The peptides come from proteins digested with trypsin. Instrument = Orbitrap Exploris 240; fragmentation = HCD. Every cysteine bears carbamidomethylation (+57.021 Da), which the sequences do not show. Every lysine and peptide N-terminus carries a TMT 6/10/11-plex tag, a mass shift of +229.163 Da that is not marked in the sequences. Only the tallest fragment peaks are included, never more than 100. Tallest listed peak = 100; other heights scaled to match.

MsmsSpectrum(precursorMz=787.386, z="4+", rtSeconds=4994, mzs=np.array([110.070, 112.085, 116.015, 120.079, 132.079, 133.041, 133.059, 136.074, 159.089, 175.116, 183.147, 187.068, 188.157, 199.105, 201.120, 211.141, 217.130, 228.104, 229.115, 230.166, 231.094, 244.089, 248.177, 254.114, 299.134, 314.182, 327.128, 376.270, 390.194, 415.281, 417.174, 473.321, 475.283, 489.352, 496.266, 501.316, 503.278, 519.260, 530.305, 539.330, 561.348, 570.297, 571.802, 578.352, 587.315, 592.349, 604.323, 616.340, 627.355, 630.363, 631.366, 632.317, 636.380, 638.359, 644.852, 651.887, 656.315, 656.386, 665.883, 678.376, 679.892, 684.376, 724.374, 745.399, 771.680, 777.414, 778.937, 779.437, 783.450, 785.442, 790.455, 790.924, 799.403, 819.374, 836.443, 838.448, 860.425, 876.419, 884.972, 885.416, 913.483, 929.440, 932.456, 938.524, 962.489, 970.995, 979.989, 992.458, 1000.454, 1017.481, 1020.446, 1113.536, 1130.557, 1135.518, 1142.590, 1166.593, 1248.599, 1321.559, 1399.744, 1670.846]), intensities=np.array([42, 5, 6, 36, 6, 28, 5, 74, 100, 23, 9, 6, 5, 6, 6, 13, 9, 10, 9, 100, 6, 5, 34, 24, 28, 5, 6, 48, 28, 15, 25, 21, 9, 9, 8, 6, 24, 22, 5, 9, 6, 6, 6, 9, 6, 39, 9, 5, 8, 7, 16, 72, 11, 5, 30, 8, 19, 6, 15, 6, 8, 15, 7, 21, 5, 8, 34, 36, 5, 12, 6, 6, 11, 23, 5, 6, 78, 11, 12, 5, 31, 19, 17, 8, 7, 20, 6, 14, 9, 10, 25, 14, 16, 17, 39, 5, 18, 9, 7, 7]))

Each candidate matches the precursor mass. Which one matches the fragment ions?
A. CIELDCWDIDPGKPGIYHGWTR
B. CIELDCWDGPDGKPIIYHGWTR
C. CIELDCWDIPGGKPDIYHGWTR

B = CIELDCWDGPDGKPIIYHGWTR. Matches among the b and y ions: 13 for A, 17 for B and 13 for C.

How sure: 0.99
Annotated peaks: imm(H) at 110.070, imm(R-NH3) at 112.085, imm(C(cam)) at 133.041, imm(Y) at 136.074, imm(W) at 159.089, y1 at 175.116, int. PI-CO at 183.147, int. LD-CO at 201.120, int. PI at 211.141, int. LD at 229.115, intact tag at 230.166, b1 at 390.194, int. GK at 415.281, a2 at 475.283, b2 at 503.278, y4 at 519.260, int. DGK at 530.305, y9²⁺ at 571.802, a3 at 604.323, int. PDGK at 627.355, b3 at 632.317, y5 at 656.315, b4 at 745.399, y11²⁺ at 778.937, y11²⁺ isotope at 779.437, y6 at 819.374, y12²⁺ at 836.443, b5 at 860.425, y13²⁺ at 884.972, y14²⁺ at 913.483, y7 at 932.456, y15-NH3²⁺ at 962.489, y15²⁺ at 970.995, a6 at 992.458, b6 at 1020.446, y9 at 1142.590, b8 at 1321.559